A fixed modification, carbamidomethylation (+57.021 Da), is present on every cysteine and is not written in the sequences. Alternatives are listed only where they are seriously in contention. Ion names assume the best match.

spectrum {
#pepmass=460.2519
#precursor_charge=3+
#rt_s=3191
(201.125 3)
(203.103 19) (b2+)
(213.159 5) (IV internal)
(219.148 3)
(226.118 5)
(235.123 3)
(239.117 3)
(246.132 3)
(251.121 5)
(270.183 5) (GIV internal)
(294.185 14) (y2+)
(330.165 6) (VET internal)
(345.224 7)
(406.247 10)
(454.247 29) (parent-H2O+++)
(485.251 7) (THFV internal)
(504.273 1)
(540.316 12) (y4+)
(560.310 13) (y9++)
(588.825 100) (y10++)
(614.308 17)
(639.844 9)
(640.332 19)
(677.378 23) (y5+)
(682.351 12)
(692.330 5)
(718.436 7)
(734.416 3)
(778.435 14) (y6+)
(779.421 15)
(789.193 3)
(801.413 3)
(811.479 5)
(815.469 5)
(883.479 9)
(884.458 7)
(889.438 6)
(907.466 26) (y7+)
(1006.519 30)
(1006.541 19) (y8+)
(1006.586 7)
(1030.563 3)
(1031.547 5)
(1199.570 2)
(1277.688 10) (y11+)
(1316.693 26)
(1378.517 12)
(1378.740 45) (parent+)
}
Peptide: TTGIVETHFVFK
Confidence in the match: 99%
Mods: none
Elemental formula: C65H99N15O18
Mass error: +3.3 ppm
Cleavages seen: 9 of 11
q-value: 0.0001
Precursor neutral mass: 1377.734 Da
Order not fixed by the main ion series: F9-V10, F11-K12

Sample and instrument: Sample species: Oncorhynchus mykiss. Posterior intestinal mucosa scraped, pooled from 3 fish, lysed in urea/thiourea/CHAPS buffer, FASP digestion with trypsin/Lys-C, iRT peptides spiked; microflow C18 LC on TripleTOF 5600+, information-dependent acquisition (Top-40) for library, SWATH for quantification. Sample conditions: material: posterior intestinal mucosa; treatment: mock exposure (sterile tryptic soya broth); time: 3 days post exposure; extract: FASP tryptic digest. The peptides come from proteins digested with trypsin. MS/MS acquired on TripleTOF 5600.